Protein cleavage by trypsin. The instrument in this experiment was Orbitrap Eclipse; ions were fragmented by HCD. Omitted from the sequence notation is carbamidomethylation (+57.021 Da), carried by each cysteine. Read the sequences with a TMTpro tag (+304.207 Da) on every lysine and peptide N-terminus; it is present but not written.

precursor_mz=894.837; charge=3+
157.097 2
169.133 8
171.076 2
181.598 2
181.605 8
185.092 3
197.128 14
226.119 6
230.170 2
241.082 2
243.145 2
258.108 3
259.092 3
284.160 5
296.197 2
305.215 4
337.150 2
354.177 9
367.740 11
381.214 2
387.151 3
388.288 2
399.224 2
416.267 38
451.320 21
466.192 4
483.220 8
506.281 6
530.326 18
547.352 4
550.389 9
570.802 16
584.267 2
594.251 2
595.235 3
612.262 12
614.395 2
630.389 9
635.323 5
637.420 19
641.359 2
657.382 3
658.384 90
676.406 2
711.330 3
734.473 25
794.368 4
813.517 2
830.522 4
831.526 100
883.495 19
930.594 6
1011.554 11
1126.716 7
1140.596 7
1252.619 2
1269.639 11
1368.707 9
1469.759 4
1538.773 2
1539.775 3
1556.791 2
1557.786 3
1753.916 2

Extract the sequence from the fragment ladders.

Precursor record: m/z 894.837 | charge 3+ | neutral mass 2681.489 Da.

y ladder, starting at 19.018 for water plus a proton, read from the C-terminus:
y1 451.320: +432.302 = K(+304.21)
y2 550.389: +99.069 = V
y3 637.420: +87.031 = S
y4 734.473: +97.053 = P
y5 831.526: +97.053 = P
y6 930.594: +99.068 = V
y8 1126.716: +196.122 = a gap that could be P + V
Remainder from the last y ion to MH+: 1555.78 = a stretch of undetermined residues

b-ion ladder, read starting at the N-terminus, from a single proton (1.007):
b2 530.326: +529.319 = a gap that could be P + Q, after taking off the terminal +304.21
b3 658.384: +128.058 = Q
b5 883.495: +225.111 = a gap that could be P + Q
b6 1011.554: +128.059 = Q
b7 1140.596: +129.042 = E
b8 1269.639: +129.043 = E
b9 1368.707: +99.068 = V
b10 1469.759: +101.052 = T
b11 1556.791: +87.032 = S

Sequence with mass gaps: {529.319}Q{225.111}QEEVTS{196.122}VPPSVK.

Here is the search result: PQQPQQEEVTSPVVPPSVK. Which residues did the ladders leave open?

Gap 529.319 -> (+304.21)-PQ (529.318)
Gap 225.111 -> PQ (225.111)
Gap 196.122 -> PV (196.121)
Peptide mass: 2681.489 Da (calculated).

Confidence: high
Annotated peaks: 157.097 = int(SP-28), 169.133 = int(PV-28), 185.092 = int(SP), 197.128 = int(PV), 226.119 = int(QP), 241.082 = int(EE-18), 258.108 = int(QE), 259.092 = int(EE), 284.160 = int(SPV), 296.197 = int(PVV), 305.215 = whole tag, 354.177 = int(QQP), 367.740 = y4^2+, 381.214 = int(VPPS), 387.151 = int(QEE), 416.267 = y5^2+, 451.320 = y1, 483.220 = int(PQQE), 530.326 = b2, 550.389 = y2, 612.262 = int(PQQEE), 630.389 = a3, 637.420 = y3, 641.359 = b3-17, 658.384 = b3, 711.330 = int(PQQEEV), 734.473 = y4, 813.517 = y5-18, 831.526 = y5, 883.495 = b5, 930.594 = y6, 1011.554 = b6, 1126.716 = y8, 1140.596 = b7, 1252.619 = b8-17, 1269.639 = b8, 1368.707 = b9, 1469.759 = b10, 1538.773 = b11-18, 1539.775 = b11-18 M+1, 1556.791 = b11, 1557.786 = b11 M+1